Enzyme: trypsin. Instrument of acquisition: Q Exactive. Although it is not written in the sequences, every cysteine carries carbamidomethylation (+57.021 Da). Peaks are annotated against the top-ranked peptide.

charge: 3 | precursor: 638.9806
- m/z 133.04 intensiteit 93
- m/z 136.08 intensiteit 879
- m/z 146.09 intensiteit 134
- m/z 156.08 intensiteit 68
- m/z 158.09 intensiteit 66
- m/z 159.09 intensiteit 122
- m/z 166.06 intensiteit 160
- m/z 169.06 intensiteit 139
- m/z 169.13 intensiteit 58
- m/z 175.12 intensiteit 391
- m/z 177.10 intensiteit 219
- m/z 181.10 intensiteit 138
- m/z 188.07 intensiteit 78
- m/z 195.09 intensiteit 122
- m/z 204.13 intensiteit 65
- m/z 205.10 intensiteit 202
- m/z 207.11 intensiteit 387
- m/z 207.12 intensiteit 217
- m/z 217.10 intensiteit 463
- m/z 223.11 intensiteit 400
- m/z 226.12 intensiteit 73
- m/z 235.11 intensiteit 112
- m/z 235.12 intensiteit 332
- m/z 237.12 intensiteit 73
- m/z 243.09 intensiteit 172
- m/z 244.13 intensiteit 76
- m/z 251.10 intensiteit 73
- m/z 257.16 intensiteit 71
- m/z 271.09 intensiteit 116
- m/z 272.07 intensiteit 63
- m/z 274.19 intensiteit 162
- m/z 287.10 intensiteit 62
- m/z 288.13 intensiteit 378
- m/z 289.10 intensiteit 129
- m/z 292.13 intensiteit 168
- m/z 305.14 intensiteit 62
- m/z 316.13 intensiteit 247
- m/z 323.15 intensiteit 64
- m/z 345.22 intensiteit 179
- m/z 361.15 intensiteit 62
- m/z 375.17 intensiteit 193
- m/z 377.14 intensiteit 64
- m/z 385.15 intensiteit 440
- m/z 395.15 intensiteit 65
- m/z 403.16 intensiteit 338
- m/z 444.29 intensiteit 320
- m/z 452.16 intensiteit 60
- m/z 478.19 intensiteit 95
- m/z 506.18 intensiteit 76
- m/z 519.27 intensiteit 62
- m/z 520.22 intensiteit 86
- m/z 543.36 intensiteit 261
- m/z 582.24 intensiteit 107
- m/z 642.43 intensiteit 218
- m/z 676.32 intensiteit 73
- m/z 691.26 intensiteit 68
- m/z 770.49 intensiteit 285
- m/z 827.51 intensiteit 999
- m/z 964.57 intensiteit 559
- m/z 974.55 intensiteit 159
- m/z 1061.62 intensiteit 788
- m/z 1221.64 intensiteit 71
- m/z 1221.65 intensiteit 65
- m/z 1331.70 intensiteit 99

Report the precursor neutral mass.
1913.920 Da, the result of (m/z minus 1.00728) times 3.

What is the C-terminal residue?
Arginine, i.e. R.

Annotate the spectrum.
175.12 y1, 274.19 y2, 345.22 y3, 444.29 y4, 543.36 y5, 642.43 y6, 770.49 y7, 827.51 y8, 964.57 y9, 1061.62 y10, 1221.65 y11, 169.06 b2, 316.13 b3, 403.16 b4, 158.09 y1-NH3, 257.16 y2-NH3, 385.15 b4-H2O, 288.13 a3, 375.17 a4, 177.10 int GF-CO, 195.09 int HG, 205.10 int GF, 207.11 int FS-CO, 207.12 int PH-CO, 217.10 int FS-H2O, 223.11 int SY-CO, 235.11 int FS, 235.12 int PH, 251.10 int SY, 289.10 int QC, 292.13 int YQ, 323.15 int HGQ, 395.15 int CPH, 452.16 int YQC, 519.27 int PHGQV, 133.04 imm(C(cam)), 136.08 imm(Y)

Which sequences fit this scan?
1. (pyro)-QGFSYQCPHGQVVVAVR | 99%

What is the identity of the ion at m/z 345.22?
m/z: 345.22 | Ion: y3 | Description: the last 3 residues (AVR), charge 1+

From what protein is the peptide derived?
Dermatopontin (DPT, A0A9L0S6U9), residues 53 to 69.